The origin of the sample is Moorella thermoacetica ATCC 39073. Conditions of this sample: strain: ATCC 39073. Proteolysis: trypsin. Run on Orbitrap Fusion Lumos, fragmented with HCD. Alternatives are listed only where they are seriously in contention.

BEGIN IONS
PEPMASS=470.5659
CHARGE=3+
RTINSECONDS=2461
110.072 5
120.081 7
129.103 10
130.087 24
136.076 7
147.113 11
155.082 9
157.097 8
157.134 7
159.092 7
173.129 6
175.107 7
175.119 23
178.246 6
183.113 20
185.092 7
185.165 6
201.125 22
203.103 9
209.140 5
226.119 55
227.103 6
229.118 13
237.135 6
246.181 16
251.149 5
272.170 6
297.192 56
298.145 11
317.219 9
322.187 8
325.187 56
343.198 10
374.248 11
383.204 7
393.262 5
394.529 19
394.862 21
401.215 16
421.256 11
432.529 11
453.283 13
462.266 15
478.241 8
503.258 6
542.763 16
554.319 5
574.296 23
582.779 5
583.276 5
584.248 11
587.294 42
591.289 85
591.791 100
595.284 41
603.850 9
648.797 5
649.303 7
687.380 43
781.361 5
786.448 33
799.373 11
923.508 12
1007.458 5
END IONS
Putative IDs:
#1 LDPERPDWPER (confidence 99%)
Elemental formula: C62H92N18O20
Precursor mass error: +1.7 ppm
Intensity explained: 43%
Precursor neutral mass: 1408.676 Da
Residues the ladder does not order: P6-D7, P9-E10
Fragment matches:
159.092 imm W
175.119 y1+
201.125 a2+
229.118 b2+
383.204 y3-H2O+
394.529 y9+++
394.862 y9+++ isotope
401.215 y3+
478.241 y7++
542.763 y8++
582.779 y9-NH3++
583.276 y9-NH3++ isotope
587.294 y4+
591.289 y9++
591.791 y9++ isotope
595.284 int. PERPD
648.797 y10++
649.303 y10++ isotope
781.361 y6-H2O+
799.373 y6+
Likely co-fragmented peptide: TTVALHVIAEAQR (3+, m/z 470.27): b2+ 203.103, y4+ 503.258, y5+ 574.296, y6+ 687.380, y7+ 786.448, y8+ 923.508